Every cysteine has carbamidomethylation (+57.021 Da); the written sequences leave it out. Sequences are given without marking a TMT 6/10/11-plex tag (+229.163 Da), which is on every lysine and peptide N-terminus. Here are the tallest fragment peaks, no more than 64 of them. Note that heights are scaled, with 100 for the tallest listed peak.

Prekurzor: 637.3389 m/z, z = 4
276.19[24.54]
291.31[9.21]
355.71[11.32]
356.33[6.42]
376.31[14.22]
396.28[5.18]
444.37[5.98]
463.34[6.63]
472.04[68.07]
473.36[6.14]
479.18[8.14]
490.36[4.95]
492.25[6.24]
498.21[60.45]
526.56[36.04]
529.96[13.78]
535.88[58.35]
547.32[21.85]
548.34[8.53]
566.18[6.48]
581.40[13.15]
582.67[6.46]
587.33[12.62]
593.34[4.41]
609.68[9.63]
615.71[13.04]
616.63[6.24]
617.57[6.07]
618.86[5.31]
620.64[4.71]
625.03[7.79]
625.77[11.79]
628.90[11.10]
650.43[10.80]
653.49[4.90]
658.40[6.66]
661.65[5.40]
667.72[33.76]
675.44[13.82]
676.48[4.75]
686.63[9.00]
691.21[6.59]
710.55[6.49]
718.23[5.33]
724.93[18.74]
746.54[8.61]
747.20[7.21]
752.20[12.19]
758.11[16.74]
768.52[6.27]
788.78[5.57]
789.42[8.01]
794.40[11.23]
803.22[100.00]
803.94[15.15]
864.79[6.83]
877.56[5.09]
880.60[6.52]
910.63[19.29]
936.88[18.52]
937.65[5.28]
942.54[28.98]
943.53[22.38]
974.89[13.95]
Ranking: {"TLHEW[Dioxidation]LQQHGIPGLQGVDTR": "strong, 85%"}
PTMs: dioxidation on W5 | Molecular formula: C109[13C]4H177N32[15N]O34 | Calculated monoisotopic mass: 2545.3240 Da | Intensity explained: 62% | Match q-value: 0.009 | Precursor neutral mass: 2545.326 Da
Peak annotations: 276.19 y2; 291.31 b3++; 355.71 b4++; 444.37 b2; 472.04 y9++; 473.36 y4-NH3; 490.36 y4; 498.21 b10+++; 535.88 b11+++; 547.32 y5; 548.34 y5 iso1; 581.40 b3; 587.33 b13+++; 625.77 y12++; 658.40 y6-NH3; 667.72 b15+++; 675.44 y6; 676.48 y6 iso1; 686.63 b16+++; 710.55 b4; 746.54 b10++; 758.11 b18+++; 803.22 b11++; 936.88 b14++; 942.54 y9; 943.53 y9 iso1

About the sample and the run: The biological material was derived from Homo sapiens. Experimental condition: run type: fraction series; strain: Jurkat; material: cells; health: T-cell acute lymphoblastic leukemia cell line; time: 4 hours; tmt channels: vehicle (DMSO) x3, ALV1 1 µM, ALV2 1 µM; fraction: 24. enzyme=trypsin. Data were collected with CID fragmentation on Orbitrap Fusion Lumos. Low-resolution MS/MS; allow 0.5 m/z on fragment masses.